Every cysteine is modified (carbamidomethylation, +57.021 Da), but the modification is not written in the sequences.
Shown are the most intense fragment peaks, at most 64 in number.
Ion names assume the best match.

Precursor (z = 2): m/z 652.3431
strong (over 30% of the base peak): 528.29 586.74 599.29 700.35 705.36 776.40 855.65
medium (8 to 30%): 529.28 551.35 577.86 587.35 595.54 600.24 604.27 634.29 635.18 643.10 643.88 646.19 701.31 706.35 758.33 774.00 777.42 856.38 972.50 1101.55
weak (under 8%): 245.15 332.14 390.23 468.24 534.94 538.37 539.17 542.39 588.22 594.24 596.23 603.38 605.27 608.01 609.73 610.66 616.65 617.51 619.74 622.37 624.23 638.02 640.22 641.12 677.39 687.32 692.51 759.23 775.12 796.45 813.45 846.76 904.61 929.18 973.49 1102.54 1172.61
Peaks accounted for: y3 at 332.14 | y5 at 528.29 | y6 at 599.29 | y7 at 700.35 | y8 at 813.45 | b5 at 604.27 | b6 at 705.36 | b7 at 776.40 | b9 at 972.50 | b10 at 1101.55 | b6-H2O at 687.32 | b7-H2O at 758.33 | a6 at 677.39 | prec-H2O²⁺ at 643.10 | y5 iso1 at 529.28 | y6 iso1 at 600.24 | b5 iso1 at 605.27 | y7 iso1 at 701.31 | b6 iso1 at 706.35 | b7-H2O iso1 at 759.23 | b7 iso1 at 777.42 | b9 iso1 at 973.49 | b10 iso1 at 1102.54
Putative IDs: {"LTEM(+15.99)ITAPVEAL": "99%"}
Modifications: oxidation on M4 | Bonds covered: 6 of 11 | Protein's organism: Escherichia coli | Observed mass: 1302.672 Da | Order not shown by the fragments: L1-M4, P8-V9, A11-L12

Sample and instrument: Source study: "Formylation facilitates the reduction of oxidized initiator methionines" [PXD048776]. The origin of the sample is Escherichia coli. Digestion enzyme: trypsin. Fragmentation used: CID. Fragment tolerance: 0.5 m/z.